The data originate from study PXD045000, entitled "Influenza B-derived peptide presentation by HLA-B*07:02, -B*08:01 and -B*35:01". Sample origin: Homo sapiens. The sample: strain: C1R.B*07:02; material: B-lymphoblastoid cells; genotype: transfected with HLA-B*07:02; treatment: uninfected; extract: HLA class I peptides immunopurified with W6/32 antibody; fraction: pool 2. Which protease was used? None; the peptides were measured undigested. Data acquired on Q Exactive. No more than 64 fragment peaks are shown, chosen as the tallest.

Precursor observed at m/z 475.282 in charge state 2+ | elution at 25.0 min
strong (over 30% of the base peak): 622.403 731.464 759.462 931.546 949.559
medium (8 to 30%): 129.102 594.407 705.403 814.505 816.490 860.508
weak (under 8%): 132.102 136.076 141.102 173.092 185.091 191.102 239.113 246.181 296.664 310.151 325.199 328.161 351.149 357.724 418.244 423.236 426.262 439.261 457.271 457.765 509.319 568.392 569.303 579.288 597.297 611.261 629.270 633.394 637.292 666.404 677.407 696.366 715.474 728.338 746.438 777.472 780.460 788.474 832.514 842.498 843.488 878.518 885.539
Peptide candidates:
- APRIALHTA 99%
PTMs: none
Elemental formula: C42H72N14O11
Monoisotopic mass: 948.5505 Da
Matched intensity: 57%
From protein: Origin recognition complex subunit 3 (ORC3, Q9UBD5)
Position in protein: 594-602
Species: Homo sapiens
Matched peaks:
141.102,a2
173.092,y2-H2O
191.102,y2
310.151,y3-H2O
325.199,b3
328.161,y3
423.236,y4-H2O
509.319,b5
594.407,a6
622.403,b6
731.464,a7
759.462,b7
832.514,a8
842.498,b8-H2O
843.488,b8-NH3
860.508,b8
878.518,y8
949.559,p